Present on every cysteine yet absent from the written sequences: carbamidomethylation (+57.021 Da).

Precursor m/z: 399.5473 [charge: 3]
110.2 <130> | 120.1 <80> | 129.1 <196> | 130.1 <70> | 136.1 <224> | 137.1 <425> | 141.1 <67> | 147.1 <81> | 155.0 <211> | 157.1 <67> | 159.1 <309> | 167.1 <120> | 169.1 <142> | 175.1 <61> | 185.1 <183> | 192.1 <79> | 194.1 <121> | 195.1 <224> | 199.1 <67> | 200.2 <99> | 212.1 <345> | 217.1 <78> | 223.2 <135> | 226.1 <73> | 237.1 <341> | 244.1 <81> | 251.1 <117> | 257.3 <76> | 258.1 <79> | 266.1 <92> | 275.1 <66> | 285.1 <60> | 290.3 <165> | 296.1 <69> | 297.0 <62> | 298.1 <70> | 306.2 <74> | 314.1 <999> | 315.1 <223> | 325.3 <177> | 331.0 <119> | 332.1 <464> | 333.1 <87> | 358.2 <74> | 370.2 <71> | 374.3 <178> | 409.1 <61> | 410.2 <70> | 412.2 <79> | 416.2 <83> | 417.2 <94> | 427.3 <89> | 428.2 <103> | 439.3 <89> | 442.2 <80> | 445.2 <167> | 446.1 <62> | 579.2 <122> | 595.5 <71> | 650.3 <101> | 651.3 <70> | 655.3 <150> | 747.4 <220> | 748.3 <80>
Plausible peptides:
#1 GHHLPSENLGK(+8) (confidence 0.99)
PTMs: a heavy SILAC label on K11 | Chemical formula: C45[13C]6H81N15[15N]2O16 | Monoisotopic mass: 1195.6189 Da | Bonds covered: 8 of 10 | Protein match: Torsin-1A-interacting protein 2 (TOR1AIP2, Q8NFQ8) | Taxon: Homo sapiens | Measured neutral mass: 1195.620 Da | Order not shown by the fragments: G1-H2, S6-E7
Fragment matches:
ion	m/z
y1-H2O+	137.1
y1+	155.0
a2+	167.1
y2-H2O+	194.1
b2+	195.1
y2+	212.1
b4++	223.2
b3-H2O+	314.1
y3+	325.3
b3+	332.1
a4+	417.2
y4+	439.3
b4+	445.2
b4+ iso1	446.1
y6+	655.3

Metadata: Sampled organism(s): Homo sapiens. Instrument: Orbitrap Fusion. Low-resolution MS/MS; allow 0.5 m/z on fragment masses.